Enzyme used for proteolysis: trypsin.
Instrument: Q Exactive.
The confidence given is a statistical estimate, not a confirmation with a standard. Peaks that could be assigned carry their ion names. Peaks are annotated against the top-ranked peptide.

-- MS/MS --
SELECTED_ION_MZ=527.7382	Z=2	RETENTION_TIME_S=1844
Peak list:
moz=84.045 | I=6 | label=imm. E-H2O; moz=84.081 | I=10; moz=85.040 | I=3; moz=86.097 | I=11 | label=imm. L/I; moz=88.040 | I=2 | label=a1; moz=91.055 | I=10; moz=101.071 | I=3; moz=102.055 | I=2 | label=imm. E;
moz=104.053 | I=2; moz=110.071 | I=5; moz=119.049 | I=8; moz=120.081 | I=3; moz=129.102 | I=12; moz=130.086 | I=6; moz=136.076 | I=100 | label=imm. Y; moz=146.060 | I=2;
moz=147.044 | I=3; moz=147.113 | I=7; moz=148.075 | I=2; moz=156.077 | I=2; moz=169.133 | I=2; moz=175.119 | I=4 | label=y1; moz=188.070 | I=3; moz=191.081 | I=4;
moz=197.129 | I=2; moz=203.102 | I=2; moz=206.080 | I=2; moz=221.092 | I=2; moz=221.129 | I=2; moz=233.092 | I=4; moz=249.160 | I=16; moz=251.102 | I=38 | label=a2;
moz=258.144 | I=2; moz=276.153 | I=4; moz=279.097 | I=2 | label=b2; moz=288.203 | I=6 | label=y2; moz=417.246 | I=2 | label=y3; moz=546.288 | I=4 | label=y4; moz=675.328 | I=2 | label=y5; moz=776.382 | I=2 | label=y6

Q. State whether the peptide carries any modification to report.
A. No reportable modification.

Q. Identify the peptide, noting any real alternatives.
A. DYTEEELR 0.99

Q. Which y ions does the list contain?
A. y1, y2, y3, y4, y5 and y6.

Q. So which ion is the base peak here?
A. That peak, m/z 136.076, is imm. Y: the immonium ion of tyrosine.